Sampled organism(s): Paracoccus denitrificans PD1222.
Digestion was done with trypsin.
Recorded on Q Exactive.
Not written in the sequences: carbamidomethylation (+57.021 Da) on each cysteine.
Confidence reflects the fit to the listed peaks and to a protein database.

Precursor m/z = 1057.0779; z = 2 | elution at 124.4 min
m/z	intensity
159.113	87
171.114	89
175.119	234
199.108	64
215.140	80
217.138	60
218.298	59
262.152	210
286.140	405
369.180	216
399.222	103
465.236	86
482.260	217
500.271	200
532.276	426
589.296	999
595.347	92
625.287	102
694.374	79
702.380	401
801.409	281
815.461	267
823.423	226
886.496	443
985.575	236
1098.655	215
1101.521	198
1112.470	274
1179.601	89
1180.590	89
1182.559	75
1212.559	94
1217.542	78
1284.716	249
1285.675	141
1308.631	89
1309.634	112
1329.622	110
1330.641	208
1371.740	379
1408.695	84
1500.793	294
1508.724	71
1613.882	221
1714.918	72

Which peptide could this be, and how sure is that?
GIDLTIESGELVALLGPSGSGK
Match probability: 0.99

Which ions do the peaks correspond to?
532.276,y6
589.296,y7
702.380,y8
815.461,y9
886.496,y10
985.575,y11
1098.655,y12
1284.716,y14
1371.740,y15
1500.793,y16
1613.882,y17
1714.918,y18
171.114,b2
286.140,b3
399.222,b4
500.271,b5
482.260,b5-H2O
595.347,b6-H2O
215.140,internal LT

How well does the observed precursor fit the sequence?
The calculated value is m/z 1057.0730, and the resulting error is +4.7 ppm.

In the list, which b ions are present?
b2, b3, b4 and b5.

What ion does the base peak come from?
m/z 589.296 corresponds to y7, i.e. the last 7 residues (GPSGSGK), charge 1+.